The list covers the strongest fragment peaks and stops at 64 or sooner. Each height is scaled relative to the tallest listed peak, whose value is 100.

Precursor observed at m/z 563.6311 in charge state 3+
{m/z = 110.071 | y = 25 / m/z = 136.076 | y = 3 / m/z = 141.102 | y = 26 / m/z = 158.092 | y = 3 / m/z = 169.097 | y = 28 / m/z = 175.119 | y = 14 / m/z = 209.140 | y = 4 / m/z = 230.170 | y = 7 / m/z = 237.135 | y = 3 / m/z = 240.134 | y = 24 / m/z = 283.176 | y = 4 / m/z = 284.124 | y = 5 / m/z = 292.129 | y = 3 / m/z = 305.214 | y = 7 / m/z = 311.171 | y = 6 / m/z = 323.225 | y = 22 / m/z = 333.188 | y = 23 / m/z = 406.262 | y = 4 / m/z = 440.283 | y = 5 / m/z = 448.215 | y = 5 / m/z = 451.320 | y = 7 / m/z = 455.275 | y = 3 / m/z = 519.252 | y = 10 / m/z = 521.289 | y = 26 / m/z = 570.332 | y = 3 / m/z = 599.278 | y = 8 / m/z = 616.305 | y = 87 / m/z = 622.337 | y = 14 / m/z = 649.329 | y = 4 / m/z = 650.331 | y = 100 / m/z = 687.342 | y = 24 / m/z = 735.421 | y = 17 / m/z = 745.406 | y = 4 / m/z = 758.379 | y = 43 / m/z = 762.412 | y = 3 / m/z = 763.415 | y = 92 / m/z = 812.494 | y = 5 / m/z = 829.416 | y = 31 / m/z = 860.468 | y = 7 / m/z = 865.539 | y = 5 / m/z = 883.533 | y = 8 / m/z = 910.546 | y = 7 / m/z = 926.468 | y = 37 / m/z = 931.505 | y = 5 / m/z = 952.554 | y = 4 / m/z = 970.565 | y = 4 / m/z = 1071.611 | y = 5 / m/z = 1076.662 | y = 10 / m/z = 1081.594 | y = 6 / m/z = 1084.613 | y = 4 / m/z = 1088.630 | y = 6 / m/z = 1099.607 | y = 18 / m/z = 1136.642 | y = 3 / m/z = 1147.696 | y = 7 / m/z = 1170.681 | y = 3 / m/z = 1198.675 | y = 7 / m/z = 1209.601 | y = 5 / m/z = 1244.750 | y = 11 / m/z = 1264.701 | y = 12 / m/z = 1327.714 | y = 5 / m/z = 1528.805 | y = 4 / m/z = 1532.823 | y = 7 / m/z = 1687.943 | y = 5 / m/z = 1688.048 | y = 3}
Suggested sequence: (tmtpro)-TDELPAAAPADSAR
Chance of being right: 99%
Modifications: a TMTpro tag on the N-terminus | Formula: C65[13C]7H118N18[15N]2O26 | Precursor error: +0.8 ppm | Organism: Rattus norvegicus | Order not shown by the fragments: S12-A13
Peak assignments:
141.102	internal-PA-CO
158.092	y1-NH3
169.097	internal-PA
175.119	y1
240.134	internal-PAA
284.124	internal-PAD
305.214	cleaved tag
311.171	internal-PAAA
333.188	y3
406.262	b1
448.215	y4
519.252	y5
521.289	b2
599.278	y6-NH3
616.305	y6
622.337	a3
650.331	b3
687.342	y7
735.421	a4
745.406	b4-H2O
758.379	y8
763.415	b4
829.416	y9
860.468	b5
926.468	y10
931.505	b6

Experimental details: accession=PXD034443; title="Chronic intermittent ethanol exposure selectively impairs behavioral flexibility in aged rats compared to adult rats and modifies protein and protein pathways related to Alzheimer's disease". The sample material stems from Rattus norvegicus. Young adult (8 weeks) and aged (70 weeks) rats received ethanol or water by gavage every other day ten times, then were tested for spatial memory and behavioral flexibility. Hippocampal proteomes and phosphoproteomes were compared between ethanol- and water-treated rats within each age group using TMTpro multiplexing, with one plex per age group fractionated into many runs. Recorded for this sample: material: hippocampus; time: young adult (8 weeks old at start); tmt mix: ethanol gavage and water gavage rats; fraction: 8. Proteolysis: trypsin. Run on Q Exactive HF.